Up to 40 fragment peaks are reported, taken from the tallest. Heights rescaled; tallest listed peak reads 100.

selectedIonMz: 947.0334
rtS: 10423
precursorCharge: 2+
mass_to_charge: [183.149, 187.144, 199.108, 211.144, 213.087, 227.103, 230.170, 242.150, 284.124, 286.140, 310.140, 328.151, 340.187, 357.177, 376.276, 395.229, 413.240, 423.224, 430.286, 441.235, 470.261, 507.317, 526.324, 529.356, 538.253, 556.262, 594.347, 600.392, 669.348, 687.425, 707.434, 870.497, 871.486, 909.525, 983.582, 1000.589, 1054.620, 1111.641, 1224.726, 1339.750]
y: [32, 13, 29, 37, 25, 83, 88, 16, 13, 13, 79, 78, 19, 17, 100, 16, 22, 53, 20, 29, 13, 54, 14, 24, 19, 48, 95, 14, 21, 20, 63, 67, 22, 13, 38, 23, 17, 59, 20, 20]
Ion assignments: y1 = 376.28; y2 = 507.32; y3 = 594.35; y4 = 707.43; y5 = 870.50; y6 = 983.58; y7 = 1054.62; y8 = 1111.64; y9 = 1224.73; y10 = 1339.75; b2 = 211.14; b3 = 340.19; b4 = 441.24; b6 = 669.35; b4-H2O = 423.22; a2 = 183.15; a4 = 413.24; internal-PE-CO = 199.11; internal-PE = 227.10; internal-LGA = 242.15; internal-DLG = 286.14; internal-PET-H2O = 310.14; internal-PET = 328.15; internal-DLGA = 357.18; internal-PETID = 556.26; whole tag = 230.17
Peptide call: LPETIDLGALYLSMK(+229.16), secure, 99%
Modified residues: a TMT 6/10/11-plex tag on K15; Calculated mass: 1892.0532 Da; Share of listed intensity explained: 83%; Bond coverage: 13 of 14; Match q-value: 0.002; Taxon: Homo sapiens; Measured neutral mass: 1892.052 Da; Residues the ladder does not order: L1-P2

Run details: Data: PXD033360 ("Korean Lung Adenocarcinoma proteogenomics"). Biological source: Homo sapiens. Conditions of this sample: material: lung tissue; clinical group: never-smoker lung adenocarcinoma without EGFR or ALK alteration; extract: tryptic peptides, high-pH reversed-phase fraction, global proteome; fraction: 5. Proteins were digested with trypsin. Spectra were acquired by HCD fragmentation; the instrument was Q Exactive.